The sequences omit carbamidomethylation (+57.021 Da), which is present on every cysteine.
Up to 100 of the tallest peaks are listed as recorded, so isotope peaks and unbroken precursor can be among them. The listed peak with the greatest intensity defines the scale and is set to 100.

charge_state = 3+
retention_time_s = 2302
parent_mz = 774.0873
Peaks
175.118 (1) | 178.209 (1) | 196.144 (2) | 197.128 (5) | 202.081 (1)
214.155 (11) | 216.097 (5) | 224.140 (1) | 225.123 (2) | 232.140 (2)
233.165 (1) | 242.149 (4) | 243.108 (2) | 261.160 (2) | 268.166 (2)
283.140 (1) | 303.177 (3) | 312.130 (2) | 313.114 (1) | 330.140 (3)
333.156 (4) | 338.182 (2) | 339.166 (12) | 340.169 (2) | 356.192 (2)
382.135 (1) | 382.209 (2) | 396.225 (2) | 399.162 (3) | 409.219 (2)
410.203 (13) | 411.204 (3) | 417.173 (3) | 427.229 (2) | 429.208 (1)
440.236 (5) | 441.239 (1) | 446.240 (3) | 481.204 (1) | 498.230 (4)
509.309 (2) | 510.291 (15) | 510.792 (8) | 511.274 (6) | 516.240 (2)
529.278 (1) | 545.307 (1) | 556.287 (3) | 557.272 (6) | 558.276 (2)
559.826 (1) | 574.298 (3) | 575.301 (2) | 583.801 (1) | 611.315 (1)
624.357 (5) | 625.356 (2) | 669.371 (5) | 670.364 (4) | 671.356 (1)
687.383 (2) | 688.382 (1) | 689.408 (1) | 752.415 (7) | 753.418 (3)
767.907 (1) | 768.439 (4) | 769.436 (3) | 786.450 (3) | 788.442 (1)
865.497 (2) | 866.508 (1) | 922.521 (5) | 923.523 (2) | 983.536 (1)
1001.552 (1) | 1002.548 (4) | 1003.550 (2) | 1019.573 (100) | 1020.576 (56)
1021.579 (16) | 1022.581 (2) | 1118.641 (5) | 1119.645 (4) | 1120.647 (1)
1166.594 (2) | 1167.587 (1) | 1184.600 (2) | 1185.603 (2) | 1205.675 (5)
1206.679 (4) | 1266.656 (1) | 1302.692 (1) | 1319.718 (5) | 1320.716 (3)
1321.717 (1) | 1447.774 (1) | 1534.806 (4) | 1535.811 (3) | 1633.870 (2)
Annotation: y1 = 175.118, y2 = 232.140, y3 = 303.177, y4 = 440.236, y5 = 511.274, y6 = 624.357, y7 = 752.415, y8 = 865.497, y9 = 922.521, y10 = 1019.573, y10++ = 510.291, y11 = 1118.641, y11++ = 559.826, y12 = 1205.675, y13 = 1319.718, y14 = 1447.774, y15 = 1534.806, y15++ = 767.907, y16 = 1633.870, b2 = 242.149, b3 = 356.192, b4 = 427.229, b5 = 574.298, b6 = 687.383, b7 = 786.450, y10-NH3 = 1002.548, y13-NH3 = 1302.692, b2-H2O = 224.140, b2-NH3 = 225.123, b3-H2O = 338.182, b3-NH3 = 339.166, b4-H2O = 409.219, b4-NH3 = 410.203, b5-H2O = 556.287, b5-NH3 = 557.272, b6-H2O = 669.371, b7-H2O = 768.439, b9-H2O = 983.536, b11-H2O = 1184.600, a2 = 214.155, int. VP = 197.128, int. NS = 202.081, int. SQ = 216.097, int. FI-CO = 233.165, int. QN = 243.108, int. FI = 261.160, int. PGI = 268.166, int. SQN-H2O = 312.130, int. SQN = 330.140, int. NAF = 333.156, int. PGIQ = 396.225, int. SQNS = 417.173, int. VSQN = 429.208, int. INAF = 446.240, int. PGIQL = 509.309, b3-NH3 M+1 = 340.169, b4-NH3 M+1 = 411.204, y4 M+1 = 441.239, y10++ M+1 = 510.792, b5-NH3 M+1 = 558.276, b5 M+1 = 575.301, y6 M+1 = 625.356, b6 M+1 = 688.382, y7 M+1 = 753.418, b7-H2O M+1 = 769.436, y8 M+1 = 866.508, y9 M+1 = 923.523, y10-NH3 M+1 = 1003.550, y10 M+1 = 1020.576, y10 M+2 = 1021.579, y10 M+3 = 1022.581, y11 M+1 = 1119.645, y11 M+2 = 1120.647, b11-H2O M+1 = 1185.603, y12 M+1 = 1206.679, y13 M+1 = 1320.716, y13 M+2 = 1321.717, y15 M+1 = 1535.811
Likeliest peptide: QINAFIVSQNSVPGIQLAHAGR
Estimated probability: 0.99
Molecular formula: C102H166N32O30; Monoisotopic mass: 2319.2448 Da; Mass error: -2.0 ppm; Intensity explained: 92%; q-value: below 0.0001; Organism: Flavobacterium johnsoniae; Neutral mass: 2319.240 Da

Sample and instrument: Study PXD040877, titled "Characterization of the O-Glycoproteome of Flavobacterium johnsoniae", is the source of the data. The specimen is from Flavobacterium johnsoniae UW101. Digestion enzyme: trypsin. Acquisition instrument: Orbitrap Fusion Lumos.